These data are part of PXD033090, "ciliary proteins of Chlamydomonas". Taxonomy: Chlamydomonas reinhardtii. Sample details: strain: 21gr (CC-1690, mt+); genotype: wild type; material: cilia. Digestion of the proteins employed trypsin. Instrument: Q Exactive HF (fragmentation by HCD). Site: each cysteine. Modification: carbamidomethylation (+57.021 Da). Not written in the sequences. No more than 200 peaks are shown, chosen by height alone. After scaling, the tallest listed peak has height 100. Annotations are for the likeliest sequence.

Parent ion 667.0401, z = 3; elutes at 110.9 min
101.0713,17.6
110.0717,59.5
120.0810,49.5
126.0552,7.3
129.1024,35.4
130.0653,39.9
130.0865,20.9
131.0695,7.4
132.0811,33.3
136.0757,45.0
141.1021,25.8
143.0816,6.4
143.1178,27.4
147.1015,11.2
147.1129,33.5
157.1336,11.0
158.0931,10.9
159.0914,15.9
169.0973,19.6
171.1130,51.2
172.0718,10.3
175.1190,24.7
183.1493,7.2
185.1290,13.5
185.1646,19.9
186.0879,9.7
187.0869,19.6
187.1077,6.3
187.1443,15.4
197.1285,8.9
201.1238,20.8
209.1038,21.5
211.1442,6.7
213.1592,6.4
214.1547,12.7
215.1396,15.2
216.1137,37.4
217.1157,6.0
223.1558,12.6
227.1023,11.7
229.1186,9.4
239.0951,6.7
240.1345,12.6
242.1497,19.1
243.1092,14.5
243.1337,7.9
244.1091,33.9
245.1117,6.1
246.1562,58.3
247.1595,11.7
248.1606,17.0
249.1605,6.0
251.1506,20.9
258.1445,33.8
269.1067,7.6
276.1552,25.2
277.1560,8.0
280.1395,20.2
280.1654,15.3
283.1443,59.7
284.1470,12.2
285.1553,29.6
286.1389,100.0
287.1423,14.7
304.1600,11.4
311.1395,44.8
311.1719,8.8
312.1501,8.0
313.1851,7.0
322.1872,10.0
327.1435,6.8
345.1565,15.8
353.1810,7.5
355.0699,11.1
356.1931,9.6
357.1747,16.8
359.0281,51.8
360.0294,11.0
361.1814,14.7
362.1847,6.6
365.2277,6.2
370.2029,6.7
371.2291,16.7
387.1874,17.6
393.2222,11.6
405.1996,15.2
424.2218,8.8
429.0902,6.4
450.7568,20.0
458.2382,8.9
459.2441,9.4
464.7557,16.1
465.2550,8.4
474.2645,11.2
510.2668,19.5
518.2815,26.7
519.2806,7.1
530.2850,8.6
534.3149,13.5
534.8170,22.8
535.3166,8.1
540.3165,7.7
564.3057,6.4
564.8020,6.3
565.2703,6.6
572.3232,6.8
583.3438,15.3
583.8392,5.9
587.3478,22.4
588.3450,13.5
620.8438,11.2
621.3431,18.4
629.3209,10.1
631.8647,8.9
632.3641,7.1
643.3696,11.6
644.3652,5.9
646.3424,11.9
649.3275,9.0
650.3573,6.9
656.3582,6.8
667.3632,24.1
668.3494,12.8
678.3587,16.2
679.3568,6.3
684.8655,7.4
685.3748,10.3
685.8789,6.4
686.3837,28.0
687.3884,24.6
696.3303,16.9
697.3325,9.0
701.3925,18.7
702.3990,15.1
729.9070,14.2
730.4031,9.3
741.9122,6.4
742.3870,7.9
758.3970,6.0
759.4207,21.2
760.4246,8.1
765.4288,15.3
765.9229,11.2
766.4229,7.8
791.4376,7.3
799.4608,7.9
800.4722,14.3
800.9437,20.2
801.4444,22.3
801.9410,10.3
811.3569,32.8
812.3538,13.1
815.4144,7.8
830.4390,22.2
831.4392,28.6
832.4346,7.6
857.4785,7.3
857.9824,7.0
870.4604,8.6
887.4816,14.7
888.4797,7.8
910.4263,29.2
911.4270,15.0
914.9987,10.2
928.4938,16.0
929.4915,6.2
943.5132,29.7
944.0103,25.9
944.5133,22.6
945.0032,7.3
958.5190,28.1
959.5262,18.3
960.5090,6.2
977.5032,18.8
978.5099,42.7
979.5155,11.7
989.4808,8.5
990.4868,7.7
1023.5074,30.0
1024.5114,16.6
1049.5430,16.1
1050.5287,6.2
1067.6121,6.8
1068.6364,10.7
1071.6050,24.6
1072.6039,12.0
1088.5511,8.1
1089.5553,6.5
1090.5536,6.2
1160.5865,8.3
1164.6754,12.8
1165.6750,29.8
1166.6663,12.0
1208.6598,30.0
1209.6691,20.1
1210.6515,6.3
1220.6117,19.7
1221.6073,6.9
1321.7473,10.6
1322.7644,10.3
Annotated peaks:
| m/z | ion |
|---|---|
| 147.1129 | y1 |
| 276.1552 | y2 |
| 405.1996 | y3 |
| 518.2815 | y4 |
| 646.3424 | y5 |
| 759.4207 | y6 |
| 887.4816 | y7 |
| 958.5190 | y8 |
| 1071.6050 | y9 |
| 1208.6598 | y10 |
| 1321.7473 | y11 |
| 729.9070 | y12++ |
| 765.4288 | y13++ |
| 800.9437 | y14++ |
| 857.4785 | y15++ |
| 914.9987 | y16++ |
| 943.5132 | y17++ |
| 171.1130 | b2 |
| 286.1389 | b3 |
| 678.3587 | b7 |
| 791.4376 | b8 |
| 928.4938 | b9 |
| 464.7557 | b9++ |
| 620.8438 | b12++ |
| 129.1024 | y1-H2O |
| 130.0865 | y1-NH3 |
| 387.1874 | y3-H2O |
| 629.3209 | y5-NH3 |
| 870.4604 | y7-NH3 |
| 143.1178 | a2 |
| 258.1445 | a3 |
| 650.3573 | a7 |
| 280.1395 | int AAH |
| 313.1851 | int LAQ |
| 322.1872 | int AHL |
| 357.1747 | int GDLA |
| 393.2222 | int LAAH |
| 459.2441 | int AHLH |
| 101.0713 | imm(Q) |
| 110.0717 | imm(H) |
| 277.1560 | y2 13C |
| 287.1423 | b3 13C |
| 465.2550 | b9++ 13C |
| 519.2806 | y4 13C |
| 679.3568 | b7 13C |
| 730.4031 | y12++ 13C |
| 760.4246 | y6 13C |
| 801.4444 | y14++ 13C |
| 801.9410 | y14++ 13C2 |
| 857.9824 | y15++ 13C |
| 888.4797 | y7 13C |
| 929.4915 | b9 13C |
| 944.0103 | y17++ 13C |
| 944.5133 | y17++ 13C2 |
| 959.5262 | y8 13C |
| 1072.6039 | y9 13C |
| 1209.6691 | y10 13C |
Best match: LGDLAAHLHLAQLQLEEK
Reliability: 99%
Competing matches: none close
Calculated monoisotopic mass: 1998.0898 Da
Precursor mass error: +4.3 ppm
Observed mass: 1998.098 Da
Stretches of unproven order: none
Another precursor seems to contribute: IGNAFENLIDAR [z=2] - y1 175.1190, y2 246.1562, b3 285.1553, b4 356.1931, y3 361.1814, y4 474.2645, y5 587.3478, y6 701.3925, y7 830.4390, y8 977.5032